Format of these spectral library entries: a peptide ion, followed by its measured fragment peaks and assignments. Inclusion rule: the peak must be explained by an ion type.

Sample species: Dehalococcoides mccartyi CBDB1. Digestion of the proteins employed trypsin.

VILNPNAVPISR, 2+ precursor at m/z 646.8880
MZ=185.165|INT=493 a2
MZ=200.140|INT=27 internal LN-CO
MZ=213.160|INT=340 b2
MZ=228.135|INT=87 internal LN
MZ=326.244|INT=112 b3
MZ=341.219|INT=28 internal ILN
MZ=382.209|INT=23 internal PNAV
MZ=412.292|INT=22 a4
MZ=427.249|INT=355 y8²⁺
MZ=440.287|INT=93 b4
MZ=472.289|INT=311 y4
MZ=484.271|INT=69 y9²⁺
MZ=571.358|INT=79 y5
MZ=638.379|INT=23 prec-NH3²⁺
MZ=642.395|INT=77 y6
MZ=756.438|INT=66 y7
MZ=853.491|INT=999 y8
MZ=967.534|INT=288 y9
MZ=1080.620|INT=219 y10
How sure: confident

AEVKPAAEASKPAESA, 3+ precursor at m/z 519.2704
MZ=173.092|INT=797 a2
MZ=177.087|INT=999 y2
MZ=201.087|INT=869 b2
MZ=228.171|INT=301 internal VK
MZ=298.140|INT=350 internal PAE
MZ=300.156|INT=176 b3
MZ=368.230|INT=148 internal KPAA
MZ=474.220|INT=556 y5
MZ=513.268|INT=206 prec-H2O³⁺
MZ=564.781|INT=405 y12²⁺
MZ=584.305|INT=244 y6-H2O
MZ=596.342|INT=486 b6
MZ=602.315|INT=211 y6
MZ=628.829|INT=223 y13²⁺
MZ=667.379|INT=698 b7
MZ=671.337|INT=204 y7-H2O
MZ=678.364|INT=314 y14²⁺
MZ=681.358|INT=146 b14-H2O²⁺
MZ=689.348|INT=707 y7
MZ=724.874|INT=171 b15-H2O²⁺
MZ=733.879|INT=214 b15²⁺
MZ=760.385|INT=707 y8
MZ=796.422|INT=599 b8
MZ=867.458|INT=230 b9
MZ=889.428|INT=155 y9
MZ=954.492|INT=203 b10
MZ=1128.555|INT=348 y12
How sure: confident

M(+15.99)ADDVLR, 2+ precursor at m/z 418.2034
MZ=155.082|INT=41 b2-CH4SO
MZ=158.093|INT=39 y1-NH3
MZ=175.119|INT=295 y1
MZ=191.085|INT=331 a2
MZ=219.080|INT=87 b2
MZ=270.108|INT=41 b3-CH4SO
MZ=271.177|INT=37 y2-NH3
MZ=288.203|INT=304 y2
MZ=385.137|INT=35 b4-CH4SO
MZ=386.204|INT=999 prec-CH4SO²⁺
MZ=387.272|INT=262 y3
MZ=409.690|INT=182 prec-NH3²⁺
MZ=449.133|INT=29 b4
MZ=484.205|INT=32 b5-CH4SO
MZ=502.299|INT=343 y4
MZ=597.289|INT=25 b6-CH4SO
MZ=600.299|INT=36 y5-NH3
MZ=617.326|INT=667 y5
MZ=688.363|INT=345 y6
How sure: confident

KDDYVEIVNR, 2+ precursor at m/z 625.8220
MZ=175.119|INT=137 y1
MZ=226.118|INT=80 b2-H2O
MZ=244.129|INT=177 b2
MZ=289.162|INT=115 y2
MZ=341.146|INT=57 b3-H2O
MZ=342.128|INT=81 b3-NH3
MZ=359.156|INT=233 b3
MZ=388.231|INT=193 y3
MZ=501.315|INT=257 y4
MZ=522.221|INT=113 b4
MZ=593.292|INT=62 a5
MZ=616.823|INT=179 prec-H2O²⁺
MZ=617.310|INT=698 prec-NH3²⁺
MZ=621.289|INT=183 b5
MZ=630.357|INT=544 y5
MZ=729.427|INT=618 y6
MZ=750.330|INT=131 b6
MZ=863.416|INT=89 b7
MZ=892.491|INT=508 y7
MZ=962.481|INT=48 b8
MZ=1007.516|INT=557 y8
MZ=1122.544|INT=999 y9
How sure: confident

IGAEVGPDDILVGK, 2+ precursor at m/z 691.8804
MZ=171.113|INT=113 b2
MZ=201.087|INT=88 internal AE
MZ=204.134|INT=169 y2
MZ=242.150|INT=95 b3
MZ=258.109|INT=72 internal GAE
MZ=303.203|INT=82 y3
MZ=343.197|INT=87 a4
MZ=357.177|INT=211 internal GAEV
MZ=371.193|INT=193 b4
MZ=442.268|INT=89 a5
MZ=470.261|INT=95 b5
MZ=856.477|INT=343 y8
MZ=913.500|INT=999 y9
MZ=1012.569|INT=356 y10
MZ=1141.609|INT=98 y11
MZ=1269.669|INT=119 y13
How sure: confident